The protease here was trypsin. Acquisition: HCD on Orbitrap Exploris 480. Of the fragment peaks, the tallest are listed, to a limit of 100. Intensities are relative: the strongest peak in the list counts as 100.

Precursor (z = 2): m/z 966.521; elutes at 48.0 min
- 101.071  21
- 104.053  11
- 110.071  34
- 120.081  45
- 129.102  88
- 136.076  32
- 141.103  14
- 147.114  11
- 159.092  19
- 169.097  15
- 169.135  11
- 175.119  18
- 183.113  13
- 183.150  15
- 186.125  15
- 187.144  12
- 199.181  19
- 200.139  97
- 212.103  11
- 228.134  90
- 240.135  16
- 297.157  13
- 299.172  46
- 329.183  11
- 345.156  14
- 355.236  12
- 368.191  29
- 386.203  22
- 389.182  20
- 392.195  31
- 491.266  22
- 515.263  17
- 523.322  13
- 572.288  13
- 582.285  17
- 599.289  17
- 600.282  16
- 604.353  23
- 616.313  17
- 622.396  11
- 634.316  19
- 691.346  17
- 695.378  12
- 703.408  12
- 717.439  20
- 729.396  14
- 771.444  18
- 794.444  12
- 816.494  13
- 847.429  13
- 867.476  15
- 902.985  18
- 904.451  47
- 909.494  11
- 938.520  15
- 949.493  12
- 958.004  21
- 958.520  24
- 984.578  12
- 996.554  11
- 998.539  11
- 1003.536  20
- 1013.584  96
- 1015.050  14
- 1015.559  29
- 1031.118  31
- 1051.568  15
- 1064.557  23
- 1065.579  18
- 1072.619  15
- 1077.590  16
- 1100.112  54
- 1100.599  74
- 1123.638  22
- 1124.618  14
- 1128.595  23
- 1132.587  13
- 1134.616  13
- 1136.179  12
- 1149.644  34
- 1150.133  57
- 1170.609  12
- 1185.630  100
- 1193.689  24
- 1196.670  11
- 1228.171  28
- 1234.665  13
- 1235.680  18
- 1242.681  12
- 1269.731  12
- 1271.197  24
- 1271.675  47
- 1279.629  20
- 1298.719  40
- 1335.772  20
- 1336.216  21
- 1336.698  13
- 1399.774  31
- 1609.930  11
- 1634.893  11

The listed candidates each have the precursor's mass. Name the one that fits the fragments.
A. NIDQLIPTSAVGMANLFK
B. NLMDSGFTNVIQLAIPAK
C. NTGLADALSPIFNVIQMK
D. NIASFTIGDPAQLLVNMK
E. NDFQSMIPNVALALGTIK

Answer: D
The number of matched b and y ions is 4 for A, 3 for B, 3 for C, 15 for D and 2 for E.

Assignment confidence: 99%
Marked peaks: 147.114 is y1; 392.195 is y3; 491.266 is y4; 604.353 is y5; 717.439 is y6; 1013.584 is y9; 1128.595 is y10; 1185.630 is y11; 1298.719 is y12; 1399.774 is y13; 909.494 is y17++; 228.134 is b2; 299.172 is b3; 386.203 is b4; 634.316 is b6; 129.102 is y1-H2O; 996.554 is y9-NH3; 368.191 is b4-H2O; 515.263 is b5-H2O; 616.313 is b6-H2O; 729.396 is b7-H2O; 200.139 is a2; 958.004 is p-NH3++; 297.157 is PAQ internal; 355.236 is QLL internal; 523.322 is PAQLL internal; 622.396 is PAQLLV internal; 101.071 is immonium Q; 104.053 is immonium M; 120.081 is immonium F
Another precursor seems to contribute: GAVEGWVAVVRPGNILFEVGGVTESQAR (3+), giving 175.119 is y1; 600.282 is b6; 847.429 is y8; 904.451 is y9; 1124.618 is b11; 1279.629 is y12